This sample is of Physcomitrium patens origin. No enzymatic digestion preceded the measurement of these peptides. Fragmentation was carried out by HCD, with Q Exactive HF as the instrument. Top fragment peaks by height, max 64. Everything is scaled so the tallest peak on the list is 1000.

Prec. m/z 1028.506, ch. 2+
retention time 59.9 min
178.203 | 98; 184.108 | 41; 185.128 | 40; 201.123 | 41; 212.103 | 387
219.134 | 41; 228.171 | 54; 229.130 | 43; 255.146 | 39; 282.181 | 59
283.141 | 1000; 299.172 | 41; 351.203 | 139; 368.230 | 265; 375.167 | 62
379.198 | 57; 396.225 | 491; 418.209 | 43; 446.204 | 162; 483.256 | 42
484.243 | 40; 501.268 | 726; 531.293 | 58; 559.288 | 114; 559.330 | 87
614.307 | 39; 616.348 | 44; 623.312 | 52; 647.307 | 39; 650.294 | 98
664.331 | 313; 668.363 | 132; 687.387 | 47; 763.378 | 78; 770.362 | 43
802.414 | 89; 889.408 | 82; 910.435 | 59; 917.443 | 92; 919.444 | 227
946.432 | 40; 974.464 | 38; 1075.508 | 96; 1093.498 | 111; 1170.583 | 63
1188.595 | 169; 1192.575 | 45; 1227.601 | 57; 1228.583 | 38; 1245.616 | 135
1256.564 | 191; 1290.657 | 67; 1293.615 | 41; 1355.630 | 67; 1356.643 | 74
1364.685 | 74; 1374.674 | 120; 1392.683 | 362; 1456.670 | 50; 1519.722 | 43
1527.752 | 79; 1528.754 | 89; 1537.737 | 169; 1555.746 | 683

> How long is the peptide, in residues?
20 residues.

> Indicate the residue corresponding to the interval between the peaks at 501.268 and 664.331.
Taking the difference yields 163.063, in agreement with tyrosine (Y), residue mass 163.063.

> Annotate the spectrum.
ion	m/z
y2	219.134
y5	501.268
y6	664.331
b2	201.123
b5	559.330
b6	616.348
b7	687.387
b8	802.414
b9	917.443
b10	974.464
b11	1075.508
b12	1188.595
b13	1245.616
b13++	623.312
b14	1392.683
b15	1555.746
b18++	919.444
y5-H2O	483.256
y5-NH3	484.243
y6-NH3	647.307
b3-H2O	282.181
b12-H2O	1170.583
b13-H2O	1227.601
b13-NH3	1228.583
b13-H2O++	614.307
b14-H2O	1374.674
b15-H2O	1537.737
b18-H2O++	910.435
a14	1364.685
a15	1527.752
int PN-CO	184.108
int AI	185.128
int PN	212.103
int VK	228.171
int PNA	283.141
int NAI	299.172
int YPN	375.167
int PNAI	396.225
int YPNA	446.204
a15 isotope	1528.754

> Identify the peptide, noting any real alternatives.
* VTVKMGADDGTLGFYPNAIS (secure)

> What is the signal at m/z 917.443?
m/z 917.443 = b9; the first 9 residues (VTVKMGADD), charge 1+.

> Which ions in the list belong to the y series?
y2, y5 and y6.

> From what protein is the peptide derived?
Plastocyanin (LOC112274486, A9RT82), residues 71 to 90.